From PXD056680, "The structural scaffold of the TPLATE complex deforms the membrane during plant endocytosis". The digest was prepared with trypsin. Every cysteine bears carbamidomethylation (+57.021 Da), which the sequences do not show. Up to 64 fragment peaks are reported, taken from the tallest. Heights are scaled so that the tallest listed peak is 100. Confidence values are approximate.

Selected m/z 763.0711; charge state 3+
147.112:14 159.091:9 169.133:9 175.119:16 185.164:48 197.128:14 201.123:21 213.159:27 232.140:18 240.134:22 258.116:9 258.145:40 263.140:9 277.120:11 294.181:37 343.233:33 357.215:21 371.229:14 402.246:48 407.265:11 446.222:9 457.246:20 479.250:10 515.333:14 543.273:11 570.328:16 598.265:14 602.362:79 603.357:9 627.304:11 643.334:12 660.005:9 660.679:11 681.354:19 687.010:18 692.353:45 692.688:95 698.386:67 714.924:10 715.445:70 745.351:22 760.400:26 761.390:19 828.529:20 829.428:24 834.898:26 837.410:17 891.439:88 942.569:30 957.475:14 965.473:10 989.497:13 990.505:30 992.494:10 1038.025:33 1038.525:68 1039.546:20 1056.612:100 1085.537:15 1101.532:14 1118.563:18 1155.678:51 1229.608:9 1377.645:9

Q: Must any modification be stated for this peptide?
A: No, none.

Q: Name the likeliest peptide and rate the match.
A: LVPPVYLQMQQVMSHEIFK (0.98)

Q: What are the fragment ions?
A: y1 (147.112) | a2 (185.164) | b2 (213.159) | y2 (294.181) | b4 (407.265) | y7^2 (446.222) | internal PPVY (457.246) | internal PPVYL (570.328) | y16^3 (660.005) | y17^3 (692.353) | y17^3 iso1 (692.688) | internal PPVYLQ (698.386) | y6 (760.400) | y7 (891.439) | y16^2 (989.497) | y8 (990.505) | y17^2 (1038.025) | y17^2 iso1 (1038.525) | y9-17 (1101.532) | y9 (1118.563)